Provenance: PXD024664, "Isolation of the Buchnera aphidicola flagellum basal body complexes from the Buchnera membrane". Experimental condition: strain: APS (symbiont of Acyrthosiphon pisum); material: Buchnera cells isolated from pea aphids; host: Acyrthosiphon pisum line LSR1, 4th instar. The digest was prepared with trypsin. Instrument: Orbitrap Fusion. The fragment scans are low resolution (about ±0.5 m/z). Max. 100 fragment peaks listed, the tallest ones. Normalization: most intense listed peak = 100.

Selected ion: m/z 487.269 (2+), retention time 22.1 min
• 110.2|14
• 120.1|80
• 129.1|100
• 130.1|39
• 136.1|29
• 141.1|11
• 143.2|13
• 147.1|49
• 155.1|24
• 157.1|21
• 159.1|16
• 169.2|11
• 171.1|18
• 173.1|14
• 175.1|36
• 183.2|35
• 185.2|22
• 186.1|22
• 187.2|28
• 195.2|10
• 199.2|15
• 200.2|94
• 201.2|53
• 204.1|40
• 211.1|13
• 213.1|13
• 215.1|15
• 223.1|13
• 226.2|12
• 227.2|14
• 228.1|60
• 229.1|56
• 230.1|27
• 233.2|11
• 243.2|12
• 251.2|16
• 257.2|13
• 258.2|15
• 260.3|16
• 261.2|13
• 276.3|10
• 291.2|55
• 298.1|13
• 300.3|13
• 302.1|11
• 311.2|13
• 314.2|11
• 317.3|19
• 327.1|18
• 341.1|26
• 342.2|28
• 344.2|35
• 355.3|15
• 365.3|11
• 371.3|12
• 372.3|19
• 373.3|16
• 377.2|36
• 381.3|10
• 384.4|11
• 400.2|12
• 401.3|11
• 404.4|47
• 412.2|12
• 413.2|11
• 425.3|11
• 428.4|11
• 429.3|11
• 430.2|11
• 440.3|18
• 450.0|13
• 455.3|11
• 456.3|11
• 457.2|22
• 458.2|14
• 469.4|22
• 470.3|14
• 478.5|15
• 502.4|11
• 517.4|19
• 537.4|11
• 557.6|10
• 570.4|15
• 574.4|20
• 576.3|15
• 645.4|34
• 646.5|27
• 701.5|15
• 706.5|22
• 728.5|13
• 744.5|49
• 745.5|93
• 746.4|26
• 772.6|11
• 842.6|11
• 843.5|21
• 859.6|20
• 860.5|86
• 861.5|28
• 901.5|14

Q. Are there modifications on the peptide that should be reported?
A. None.

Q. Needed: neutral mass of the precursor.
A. 972.523 Da, calculated as (m/z − 1.00728) × 2.

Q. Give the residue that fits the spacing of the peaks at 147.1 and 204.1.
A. Subtraction gives 57.0, which matches the residue mass of glycine (G) (57.0).

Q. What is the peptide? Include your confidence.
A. {"IDNNILSGK": "near certain"}

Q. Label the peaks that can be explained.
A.
| m/z | ion |
|---|---|
| 129.1 | y1-H2O |
| 147.1 | y1 |
| 186.1 | y2-H2O |
| 204.1 | y2 |
| 211.1 | b2-H2O |
| 291.2 | y3 |
| 404.4 | y4 |
| 457.2 | b4 |
| 478.5 | precursor-H2O^2 |
| 517.4 | y5 |
| 728.5 | y7-NH3 |
| 745.5 | y7 |
| 746.4 | y7 isotope |
| 843.5 | y8-NH3 |
| 860.5 | y8 |
| 861.5 | y8 isotope |

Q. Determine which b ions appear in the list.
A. b4.